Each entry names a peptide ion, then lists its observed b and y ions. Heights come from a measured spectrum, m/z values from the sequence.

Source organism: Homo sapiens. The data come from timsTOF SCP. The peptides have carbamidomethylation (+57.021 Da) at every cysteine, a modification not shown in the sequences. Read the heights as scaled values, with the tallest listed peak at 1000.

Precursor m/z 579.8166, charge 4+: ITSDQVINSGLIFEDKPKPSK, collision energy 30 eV
538.293|858 <y9++>
545.257|196 <b5+>
556.345|514 <y5+>
594.835|743 <y10++>
644.325|662 <b6+>
651.377|1000 <y11++>
679.888|757 <y12++>
684.440|338 <y6+>
780.425|602 <y14++>
799.467|514 <y7+>

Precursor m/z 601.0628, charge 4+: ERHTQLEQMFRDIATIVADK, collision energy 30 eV
326.662|675 <b5++>
447.725|682 <b7++>
545.329|66 <y5+>
646.377|887 <y6+>
652.316|775 <b5+>
690.371|1000 <y12++>
717.414|404 <y7+>
754.401|417 <y13++>
765.400|384 <b6+>
786.373|550 <b12++>
818.922|371 <y14++>
985.499|457 <b16++>

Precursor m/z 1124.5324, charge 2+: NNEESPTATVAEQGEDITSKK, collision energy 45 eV
463.287|553 <y4+>
487.178|1000 <b4+>
574.210|491 <b5+>
576.372|719 <y5+>
691.398|631 <y6+>
843.348|526 <b8+>

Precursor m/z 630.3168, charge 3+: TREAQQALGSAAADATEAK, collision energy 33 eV
357.680|417 <b6++>
387.199|643 <b3+>
388.693|917 <y8++>
393.199|478 <b7++>
448.240|247 <y4+>
449.741|786 <b8++>
458.236|588 <b4+>
467.727|55 <y10++>
478.251|1000 <b9++>
519.277|489 <y5+>
586.294|703 <b5+>
634.304|483 <y6+>
705.341|478 <y7+>
714.353|214 <b6+>
716.357|319 <y15++>
776.378|280 <y8+>
785.390|681 <b7+>
847.416|731 <y9+>
898.474|434 <b8+>
934.448|302 <y10+>
955.496|132 <b9+>
991.469|566 <y11+>
1104.553|258 <y12+>
1113.565|368 <b11+>
1175.590|286 <y13+>

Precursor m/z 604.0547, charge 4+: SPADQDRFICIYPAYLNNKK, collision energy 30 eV
275.208|383 <y2+>
371.156|958 <b4+>
459.209|868 <b8++>
474.269|922 <y8++>
503.294|497 <y4+>
515.751|671 <b9++>
555.801|437 <y9++>
595.767|1000 <b10++>
616.378|437 <y5+>
652.309|443 <b11++>
779.441|287 <y6+>
817.885|425 <b14++>
850.478|425 <y7+>
917.411|437 <b8+>
947.531|646 <y8+>

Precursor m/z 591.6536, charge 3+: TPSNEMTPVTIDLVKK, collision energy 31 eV
275.208|803 <y2+>
358.239|1000 <y6++>
374.276|765 <y3+>
400.183|500 <b4+>
408.763|614 <y7++>
487.360|705 <y4+>
506.824|333 <y9++>
529.225|485 <b5+>
602.387|773 <y5+>
660.266|621 <b6+>
715.471|826 <y6+>
761.313|811 <b7+>
816.519|545 <y7+>
836.453|849 <y15++>
915.587|159 <y8+>
957.435|341 <b9+>
1012.640|364 <y9+>
1286.593|364 <b12+>

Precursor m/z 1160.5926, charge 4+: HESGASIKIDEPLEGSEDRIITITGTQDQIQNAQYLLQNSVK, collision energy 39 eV
333.213|516 <y3+>
447.256|849 <y4+>
482.199|524 <b5+>
546.806|897 <y9++>
575.315|968 <y5+>
682.315|730 <b7+>
688.399|516 <y6+>
801.483|1000 <y7+>
964.546|389 <y8+>
1092.605|683 <y9+>
1405.743|413 <y12+>
1497.239|492 <b28++>

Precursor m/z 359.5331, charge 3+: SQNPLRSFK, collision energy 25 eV
294.181|478 <y2+>
325.703|675 <y5++>
374.229|694 <y6++>
381.213|688 <y3+>
431.251|1000 <y7++>
537.314|420 <y4+>
650.398|408 <y5+>
696.379|376 <b6+>
747.451|465 <y6+>
861.494|172 <y7+>

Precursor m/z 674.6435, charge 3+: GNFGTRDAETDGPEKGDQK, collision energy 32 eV
275.171|398 <y2+>
319.140|502 <b3+>
401.209|686 <y7++>
429.719|696 <y8++>
447.220|251 <y4+>
477.209|508 <b5+>
537.757|1000 <y10++>
575.315|199 <y5+>
602.278|178 <y11++>
633.310|173 <b6+>
704.357|278 <y6+>
724.308|435 <b14++>
748.337|309 <b7+>
801.410|199 <y7+>
852.395|900 <y16++>
858.432|278 <y8+>
874.380|304 <b17++>
925.929|335 <y17++>
948.417|105 <b9+>
1164.492|544 <b11+>
1203.549|257 <y11+>
1447.608|147 <b14+>

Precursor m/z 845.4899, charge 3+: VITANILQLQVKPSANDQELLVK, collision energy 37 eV
314.207|693 <b3+>
359.265|960 <y3+>
472.349|756 <y4+>
499.287|677 <b5+>
607.325|1000 <y11++>
612.372|220 <b6+>
841.478|417 <y15++>
845.996|693 <b16++>
905.507|536 <y16++>
1018.591|362 <y18++>
1111.131|583 <y20++>
1161.655|756 <y21++>

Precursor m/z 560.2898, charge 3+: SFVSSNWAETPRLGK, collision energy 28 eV
334.176|1000 <b3+>
570.372|511 <y5+>
671.420|579 <y6+>
673.347|850 <y12++>
722.881|805 <y13++>
800.462|564 <y7+>
871.500|180 <y8+>
1057.579|684 <y9+>